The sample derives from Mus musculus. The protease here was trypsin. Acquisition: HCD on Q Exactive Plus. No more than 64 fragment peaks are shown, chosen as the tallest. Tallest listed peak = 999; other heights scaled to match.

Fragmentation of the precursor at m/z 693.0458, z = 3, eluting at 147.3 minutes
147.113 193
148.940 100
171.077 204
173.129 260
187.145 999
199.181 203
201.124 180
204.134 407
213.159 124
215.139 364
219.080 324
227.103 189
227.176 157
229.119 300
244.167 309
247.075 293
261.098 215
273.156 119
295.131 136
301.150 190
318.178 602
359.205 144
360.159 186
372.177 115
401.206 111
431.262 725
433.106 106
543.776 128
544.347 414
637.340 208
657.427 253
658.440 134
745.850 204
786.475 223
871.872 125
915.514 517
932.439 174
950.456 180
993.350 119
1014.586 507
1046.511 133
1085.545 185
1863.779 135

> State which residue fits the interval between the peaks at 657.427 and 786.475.
The step is 129.048; glutamate (E) has residue mass 129.043 and matches it.

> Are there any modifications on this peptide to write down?
No reportable modification.

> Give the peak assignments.
147.113  y1 +K
204.134  y2 +G
318.178  y3 +N
431.262  y4 +L
544.347  y5 +L
657.427  y6 +L
786.475  y7 +E
915.514  y8 +E
1014.586  y9 +V
215.139  b2 +TL
950.456  b9
301.150  y3-NH3
932.439  b9-H2O
187.145  a2
199.181  internal LI-CO
201.124  internal VE-CO
213.159  internal IV
227.176  internal LI
229.119  internal VE
372.177  internal EEL
401.206  internal TGEL

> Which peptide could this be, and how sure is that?
TLYGDTGELIVEELLLNGK
Confidence in the match: very high

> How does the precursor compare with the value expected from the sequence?
Referenced to the computed m/z of 693.0403, the error is +7.9 ppm.

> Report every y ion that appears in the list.
y1, y2, y3, y4, y5, y6, y7, y8 and y9.

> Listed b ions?
b2 and b9.

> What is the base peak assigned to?
The m/z 187.145 peak is a2, meaning the first 2 residues (TL), charge 1+, minus CO.